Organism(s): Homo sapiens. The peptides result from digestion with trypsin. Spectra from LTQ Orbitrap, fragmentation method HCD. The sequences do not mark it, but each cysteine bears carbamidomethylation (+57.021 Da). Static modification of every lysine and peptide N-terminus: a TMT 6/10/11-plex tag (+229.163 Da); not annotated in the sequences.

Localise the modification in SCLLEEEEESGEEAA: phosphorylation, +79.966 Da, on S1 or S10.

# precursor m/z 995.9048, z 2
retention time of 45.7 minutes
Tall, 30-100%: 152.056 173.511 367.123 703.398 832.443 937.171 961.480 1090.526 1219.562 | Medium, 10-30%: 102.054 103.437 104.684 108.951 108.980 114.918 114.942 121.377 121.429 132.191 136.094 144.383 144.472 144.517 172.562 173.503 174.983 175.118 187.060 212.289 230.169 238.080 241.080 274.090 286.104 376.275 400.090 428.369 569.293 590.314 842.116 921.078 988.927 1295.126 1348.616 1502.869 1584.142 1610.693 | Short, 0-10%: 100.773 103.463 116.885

The site turns out to be S10: SCLLEEEEES[Phospho]GEEAA. On the basis of b5 at 832.443, b6 at 961.480 and b7 at 1090.526, the site that fits is S10, not S1.

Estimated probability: 0.99
Interpreted peaks: Imm-E (102.054), intact tag (230.169), b3 (590.314), b4 (703.398), b5 (832.443), b6 (961.480), b7 (1090.526), b8 (1219.562), b9 (1348.616)